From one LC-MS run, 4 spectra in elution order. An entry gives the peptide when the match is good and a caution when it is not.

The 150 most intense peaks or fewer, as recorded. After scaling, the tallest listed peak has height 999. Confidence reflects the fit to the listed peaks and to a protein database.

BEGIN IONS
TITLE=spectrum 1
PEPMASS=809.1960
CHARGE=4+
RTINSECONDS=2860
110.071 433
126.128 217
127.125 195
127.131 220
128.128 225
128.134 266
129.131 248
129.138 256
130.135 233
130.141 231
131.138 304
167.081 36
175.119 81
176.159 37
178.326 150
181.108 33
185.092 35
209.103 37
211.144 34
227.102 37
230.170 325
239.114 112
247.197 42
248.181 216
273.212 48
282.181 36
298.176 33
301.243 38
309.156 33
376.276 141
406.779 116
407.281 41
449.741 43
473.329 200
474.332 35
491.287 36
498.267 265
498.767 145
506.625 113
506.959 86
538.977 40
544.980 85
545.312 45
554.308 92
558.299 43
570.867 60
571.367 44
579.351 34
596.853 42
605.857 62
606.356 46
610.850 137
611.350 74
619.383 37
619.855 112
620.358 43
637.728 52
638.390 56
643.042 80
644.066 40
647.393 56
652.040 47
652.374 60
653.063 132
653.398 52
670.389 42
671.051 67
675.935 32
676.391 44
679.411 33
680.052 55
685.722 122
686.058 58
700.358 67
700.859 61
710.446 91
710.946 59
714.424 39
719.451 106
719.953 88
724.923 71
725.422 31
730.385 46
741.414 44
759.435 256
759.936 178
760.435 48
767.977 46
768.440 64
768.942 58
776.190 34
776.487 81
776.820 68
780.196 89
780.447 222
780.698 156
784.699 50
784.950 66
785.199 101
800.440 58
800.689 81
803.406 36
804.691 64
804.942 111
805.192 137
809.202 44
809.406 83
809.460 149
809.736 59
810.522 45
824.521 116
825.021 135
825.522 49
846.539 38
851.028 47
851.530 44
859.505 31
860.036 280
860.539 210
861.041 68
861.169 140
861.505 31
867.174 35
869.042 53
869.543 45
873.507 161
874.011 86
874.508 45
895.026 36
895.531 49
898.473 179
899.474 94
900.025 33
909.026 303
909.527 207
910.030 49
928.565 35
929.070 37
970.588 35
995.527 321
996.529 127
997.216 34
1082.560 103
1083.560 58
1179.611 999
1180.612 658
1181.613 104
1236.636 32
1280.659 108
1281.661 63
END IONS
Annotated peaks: 175.119 (y1 +R), 558.299 (y5), 730.385 (y7 +TA), 898.473 (y9 +PA), 449.741 (y9^2), 995.527 (y10 +P), 498.267 (y10^2), 1082.560 (y11 +S), 1179.611 (y12 +P), 1280.659 (y13 +T), 491.287 (b4^2), 619.855 (b7^2 +GSI), 724.923 (b9^2 +PL), 768.440 (b10^2 +S), 544.980 (b11^3 +P), 873.507 (b12^2 +L), 909.026 (b13^2 +A), 652.040 (b14^3 +H), 685.722 (b15^3 +T), 700.358 (y14-H2O^2), 406.779 (b3-H3PO4^2), 554.308 (b6-H2O^2), 570.867 (b7-H3PO4^2), 610.850 (b7-H2O^2), 675.935 (b9-H3PO4^2), 719.451 (b10-H3PO4^2), 759.435 (b10-H2O^2), 767.977 (b11-H3PO4^2), 824.521 (b12-H3PO4^2), 860.036 (b13-H3PO4^2), 900.025 (b13-H2O^2), 928.565 (b14-H3PO4^2), 784.699 (prec-H3PO4^4), 804.691 (prec-H2O^4), 804.942 (prec-NH3^4), 167.081 (SP-H2O internal), 181.108 (AH-CO internal), 185.092 (SP internal), 209.103 (AH internal), 211.144 (IP internal), 239.114 (HT internal), 282.181 (PLA internal), 298.176 (SIP internal), 579.351 (PLSPLA internal), 110.071 (immonium H), 230.170 (cleaved tag), 126.128 (tag reporter), 127.125 (tag reporter), 127.131 (tag reporter), 128.128 (tag reporter), 128.134 (tag reporter), 129.131 (tag reporter), 129.138 (tag reporter), 130.135 (tag reporter), 130.141 (tag reporter), 131.138 (tag reporter), 407.281 (b3-H3PO4^2 M+1), 498.767 (y10^2 M+1), 545.312 (b11^3 M+1), 571.367 (b7-H3PO4^2 M+1), 611.350 (b7-H2O^2 M+1), 620.358 (b7^2 M+1), 652.374 (b14^3 M+1), 686.058 (b15^3 M+1), 700.859 (y14-H2O^2 M+1), 719.953 (b10-H3PO4^2 M+1), 725.422 (b9^2 M+1), 759.936 (b10-H2O^2 M+1), 760.435 (b10-H2O^2 M+2), 768.942 (b10^2 M+1), 784.950 (prec-H3PO4^4 M+1), 785.199 (prec-H3PO4^4 M+2), 805.192 (prec-NH3^4 M+1), 825.021 (b12-H3PO4^2 M+1), 825.522 (b12-H3PO4^2 M+2), 860.539 (b13-H3PO4^2 M+1), 861.041 (b13-H3PO4^2 M+2), 874.011 (b12^2 M+1), 874.508 (b12^2 M+2), 899.474 (y9 M+1), 909.527 (b13^2 M+1), 910.030 (b13^2 M+2), 929.070 (b14-H3PO4^2 M+1), 996.529 (y10 M+1), 1083.560 (y11 M+1), 1180.612 (y12 M+1), 1181.613 (y12 M+2), 1281.661 (y13 M+1)
Proposed sequence: (tmt)-RK(tmt)S(ph)AGSIPLSPLAHTPSPPATAASPQR 0.98
Modified residues: a TMT 6/10/11-plex tag on the N-terminus, a TMT 6/10/11-plex tag on K2 and phosphorylation on S3 | Precursor mass error: +1.9 ppm | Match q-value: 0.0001 | Source protein: Microtubule-associated serine/threonine-protein kinase 2 (Mast2, Q60592)

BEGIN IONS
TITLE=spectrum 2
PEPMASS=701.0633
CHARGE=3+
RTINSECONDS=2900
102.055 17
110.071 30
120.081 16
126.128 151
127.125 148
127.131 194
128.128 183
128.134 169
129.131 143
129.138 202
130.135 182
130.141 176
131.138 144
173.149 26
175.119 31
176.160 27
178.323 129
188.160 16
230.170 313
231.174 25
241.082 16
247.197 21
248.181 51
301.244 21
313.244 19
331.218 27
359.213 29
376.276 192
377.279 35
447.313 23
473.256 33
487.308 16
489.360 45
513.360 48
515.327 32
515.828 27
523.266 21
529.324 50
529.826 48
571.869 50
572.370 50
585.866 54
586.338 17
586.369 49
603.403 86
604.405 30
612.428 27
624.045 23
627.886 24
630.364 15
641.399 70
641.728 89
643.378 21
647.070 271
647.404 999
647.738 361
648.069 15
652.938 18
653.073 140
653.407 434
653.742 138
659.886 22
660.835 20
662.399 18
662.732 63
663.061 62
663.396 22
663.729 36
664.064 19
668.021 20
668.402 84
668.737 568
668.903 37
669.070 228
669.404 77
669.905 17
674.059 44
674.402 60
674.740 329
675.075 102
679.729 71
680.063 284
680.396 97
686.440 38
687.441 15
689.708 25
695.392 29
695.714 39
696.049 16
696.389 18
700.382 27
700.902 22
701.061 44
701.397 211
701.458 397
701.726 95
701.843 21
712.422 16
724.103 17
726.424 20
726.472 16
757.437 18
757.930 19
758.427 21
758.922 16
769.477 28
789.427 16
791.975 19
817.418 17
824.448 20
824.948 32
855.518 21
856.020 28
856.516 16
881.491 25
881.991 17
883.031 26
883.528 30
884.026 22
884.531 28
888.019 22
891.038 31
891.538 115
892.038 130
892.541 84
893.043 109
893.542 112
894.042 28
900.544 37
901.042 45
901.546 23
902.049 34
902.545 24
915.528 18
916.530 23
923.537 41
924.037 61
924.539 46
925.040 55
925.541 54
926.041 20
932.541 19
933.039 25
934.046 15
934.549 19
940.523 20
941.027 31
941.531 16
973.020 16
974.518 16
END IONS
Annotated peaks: 376.276 (y1 +K(tmt)), 489.360 (y2 +L), 603.403 (y3 +N), 758.427 (y8^2), 359.213 (b1 +(tmt)-E), 473.256 (b2 +N), 586.338 (b3 +L), 529.324 (b5^2 +NK(tmt)), 585.866 (b6^2 +L), 686.440 (y4-H3PO4), 726.424 (y8-CH4SO^2), 757.930 (b9-H3PO4^2), 331.218 (a1), 668.402 (prec-H3PO4^3), 679.729 (prec-CH4SO^3), 695.392 (prec-NH3^3), 701.061 (prec^3), 102.055 (immonium E), 230.170 (cleaved tag), 126.128 (tag reporter), 127.125 (tag reporter), 127.131 (tag reporter), 128.128 (tag reporter), 128.134 (tag reporter), 129.131 (tag reporter), 129.138 (tag reporter), 130.135 (tag reporter), 130.141 (tag reporter), 131.138 (tag reporter), 231.174 (cleaved tag M+1), 377.279 (y1 M+1), 529.826 (b5^2 M+1), 586.369 (b6^2 M+1), 604.405 (y3 M+1), 687.441 (y4-H3PO4 M+1)
Proposed sequence: (tmt)-ENLNK(tmt)LM(ox)T(ph)NLK(tmt) 0.90
Modified residues: a TMT 6/10/11-plex tag on the N-terminus, a TMT 6/10/11-plex tag on K5, oxidation on M7, phosphorylation on T8 and a TMT 6/10/11-plex tag on K11 | Precursor mass error: +2.8 ppm | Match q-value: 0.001

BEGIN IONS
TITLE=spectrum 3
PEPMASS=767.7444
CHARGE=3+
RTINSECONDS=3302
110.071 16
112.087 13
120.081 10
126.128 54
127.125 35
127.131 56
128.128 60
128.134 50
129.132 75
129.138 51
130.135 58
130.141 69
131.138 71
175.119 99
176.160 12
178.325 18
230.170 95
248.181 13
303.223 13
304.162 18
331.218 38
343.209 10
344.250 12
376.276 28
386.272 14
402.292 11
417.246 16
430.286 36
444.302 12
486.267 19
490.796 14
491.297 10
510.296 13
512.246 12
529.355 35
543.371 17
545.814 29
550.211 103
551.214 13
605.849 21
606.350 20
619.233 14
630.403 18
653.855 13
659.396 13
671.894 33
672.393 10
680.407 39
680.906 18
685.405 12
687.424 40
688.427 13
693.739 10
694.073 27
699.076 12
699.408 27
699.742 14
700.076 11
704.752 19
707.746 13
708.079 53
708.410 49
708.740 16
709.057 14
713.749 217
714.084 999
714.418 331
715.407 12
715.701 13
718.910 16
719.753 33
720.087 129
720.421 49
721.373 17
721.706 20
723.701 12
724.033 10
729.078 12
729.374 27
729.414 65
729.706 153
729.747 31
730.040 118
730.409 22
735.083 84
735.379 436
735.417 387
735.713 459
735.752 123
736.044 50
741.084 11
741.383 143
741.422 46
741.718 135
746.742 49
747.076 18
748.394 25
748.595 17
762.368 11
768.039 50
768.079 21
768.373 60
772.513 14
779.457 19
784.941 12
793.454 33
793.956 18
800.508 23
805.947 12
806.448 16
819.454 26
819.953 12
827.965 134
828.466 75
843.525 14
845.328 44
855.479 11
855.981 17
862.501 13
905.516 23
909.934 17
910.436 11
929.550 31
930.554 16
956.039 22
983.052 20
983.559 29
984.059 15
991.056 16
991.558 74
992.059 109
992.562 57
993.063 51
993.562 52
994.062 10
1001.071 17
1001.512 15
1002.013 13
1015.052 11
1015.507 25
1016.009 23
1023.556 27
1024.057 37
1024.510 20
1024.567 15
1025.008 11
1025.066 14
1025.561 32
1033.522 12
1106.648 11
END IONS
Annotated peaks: 175.119 (y1 +R), 304.162 (y2 +E), 417.246 (y3 +L), 331.218 (b1 +(tmt)-T), 430.286 (b2 +V), 529.355 (b3 +V), 630.403 (b4 +T), 687.424 (b5 +G), 800.508 (b6 +I), 929.550 (b7 +E), 486.267 (y4-H3PO4), 843.525 (y5-H3PO4), 490.796 (y6-H3PO4^2), 303.223 (a1), 402.292 (a2), 772.513 (a6), 735.083 (prec-H3PO4^3), 110.071 (immonium H), 112.087 (immonium R-NH3), 120.081 (immonium F), 230.170 (cleaved tag), 126.128 (tag reporter), 127.125 (tag reporter), 127.131 (tag reporter), 128.128 (tag reporter), 128.134 (tag reporter), 129.132 (tag reporter), 129.138 (tag reporter), 130.135 (tag reporter), 130.141 (tag reporter), 131.138 (tag reporter), 491.297 (y6-H3PO4^2 M+1), 688.427 (b5 M+1), 930.554 (b7 M+1)
Proposed sequence: (tmt)-TVVTGIEM(ox)FHK(tmt)S(ph)LER 0.90
Modified residues: a TMT 6/10/11-plex tag on the N-terminus, oxidation on M8, a TMT 6/10/11-plex tag on K11 and phosphorylation on S12 | Precursor mass error: +4.7 ppm | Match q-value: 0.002 | Source protein: Elongation factor Tu, mitochondrial (Tufm, Q8BFR5)

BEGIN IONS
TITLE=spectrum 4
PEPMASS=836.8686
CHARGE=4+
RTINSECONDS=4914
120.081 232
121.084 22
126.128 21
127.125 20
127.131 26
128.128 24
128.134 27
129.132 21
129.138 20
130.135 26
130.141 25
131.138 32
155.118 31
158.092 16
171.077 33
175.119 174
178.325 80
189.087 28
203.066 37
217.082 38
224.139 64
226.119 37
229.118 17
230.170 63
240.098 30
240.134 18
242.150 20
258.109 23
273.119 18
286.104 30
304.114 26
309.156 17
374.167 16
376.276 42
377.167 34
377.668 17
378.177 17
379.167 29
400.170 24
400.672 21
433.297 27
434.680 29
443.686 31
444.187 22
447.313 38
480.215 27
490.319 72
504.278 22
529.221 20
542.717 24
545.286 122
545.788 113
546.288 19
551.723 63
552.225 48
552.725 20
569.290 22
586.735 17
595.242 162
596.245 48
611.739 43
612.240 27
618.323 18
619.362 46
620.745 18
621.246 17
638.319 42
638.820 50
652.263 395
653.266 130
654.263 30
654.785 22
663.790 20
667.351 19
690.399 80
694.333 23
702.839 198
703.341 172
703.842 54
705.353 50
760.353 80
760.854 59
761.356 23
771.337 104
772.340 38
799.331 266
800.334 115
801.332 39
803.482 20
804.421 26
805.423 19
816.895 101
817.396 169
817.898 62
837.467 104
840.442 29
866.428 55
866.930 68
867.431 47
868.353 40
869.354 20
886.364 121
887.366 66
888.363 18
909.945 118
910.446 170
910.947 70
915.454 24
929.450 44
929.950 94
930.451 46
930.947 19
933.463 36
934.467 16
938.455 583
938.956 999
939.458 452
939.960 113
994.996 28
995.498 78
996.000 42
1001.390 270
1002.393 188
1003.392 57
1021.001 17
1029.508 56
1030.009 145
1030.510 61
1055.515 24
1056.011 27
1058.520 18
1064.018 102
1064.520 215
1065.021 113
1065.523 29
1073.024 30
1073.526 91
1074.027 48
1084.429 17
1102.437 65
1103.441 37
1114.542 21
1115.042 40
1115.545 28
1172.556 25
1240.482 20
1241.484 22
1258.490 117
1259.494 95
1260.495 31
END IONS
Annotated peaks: 175.119 (y1 +R), 504.278 (y4 +LTD), 618.323 (y5 +N), 705.353 (y6 +S), 804.421 (y7 +V), 933.463 (y8 +E), 545.286 (y9^2 +R), 638.319 (y11^2 +AD), 702.839 (y12^2 +E), 760.353 (y13^2 +D), 816.895 (y14^2 +L), 866.428 (y15^2 +V), 909.945 (y16^2 +S), 938.455 (y17^2 +G), 994.996 (y18^2 +I), 379.167 (b1 +(tmt)-C(mmts)), 480.215 (b2 +T), 595.242 (b3 +D), 652.263 (b4 +G), 799.331 (b5 +F), 886.364 (b6 +S), 1001.390 (b7 +D), 1102.437 (b8 +T), 158.092 (y1-NH3), 273.119 (y2-NH3), 374.167 (y3-NH3), 915.454 (y8-H2O), 929.450 (y17-H2O^2), 929.950 (y17-NH3^2), 1029.508 (y19-H3PO4^2), 1073.024 (y20-H3PO4^2), 868.353 (b6-H2O), 1084.429 (b8-H2O), 1258.490 (b10-H3PO4), 771.337 (a5), 171.077 (TS-H2O internal), 189.087 (TS internal), 203.066 (SD internal), 217.082 (TD internal), 229.118 (LD internal), 286.104 (SDT-H2O internal), 304.114 (SDT internal), 120.081 (immonium F), 230.170 (cleaved tag), 126.128 (tag reporter), 127.125 (tag reporter), 127.131 (tag reporter), 128.128 (tag reporter), 128.134 (tag reporter), 129.132 (tag reporter), 129.138 (tag reporter), 130.135 (tag reporter), 130.141 (tag reporter), 131.138 (tag reporter), 121.084 (immonium F M+1), 545.788 (y9^2 M+1), 546.288 (y9^2 M+2), 596.245 (b3 M+1), 638.820 (y11^2 M+1), 653.266 (b4 M+1), 703.341 (y12^2 M+1), 703.842 (y12^2 M+2), 760.854 (y13^2 M+1), 761.356 (y13^2 M+2), 772.340 (a5 M+1), 800.334 (b5 M+1), 801.332 (b5 M+2), 805.423 (y7 M+1), 817.396 (y14^2 M+1), 817.898 (y14^2 M+2), 866.930 (y15^2 M+1), 867.431 (y15^2 M+2), 869.354 (b6-H2O M+1), 887.366 (b6 M+1), 888.363 (b6 M+2), 910.446 (y16^2 M+1), 910.947 (y16^2 M+2), 930.451 (y17-NH3^2 M+1), 930.947 (y17-NH3^2 M+2), 934.467 (y8 M+1), 938.956 (y17^2 M+1), 939.458 (y17^2 M+2), 939.960 (y17^2 M+3), 1002.393 (b7 M+1), 1003.392 (b7 M+2), 1103.441 (b8 M+1), 1259.494 (b10-H3PO4 M+1), 1260.495 (b10-H3PO4 M+2)
Proposed sequence: (tmt)-C(mmts)TDGFSDTSS(ph)IGSVLDEADREVSNLTDR 0.80 or (tmt)-C(mmts)TDGFSDTS(ph)SIGSVLDEADREVSNLTDR 0.15
Source protein: Cardiac-enriched FHL2-interacting protein (CEFIP, D3Z1D3)

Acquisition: Sample source (organism): Mus musculus. Experimental condition: strain: C57BL/6J; material: quadriceps muscle; extract: TiO2 phosphopeptide enrichment (acetyl-lysine flow-through); sex: male; mixed groups: young, aged, aged + Corylin, pooled reference. Protease: trypsin. The mass spectrometer was Orbitrap Fusion Lumos.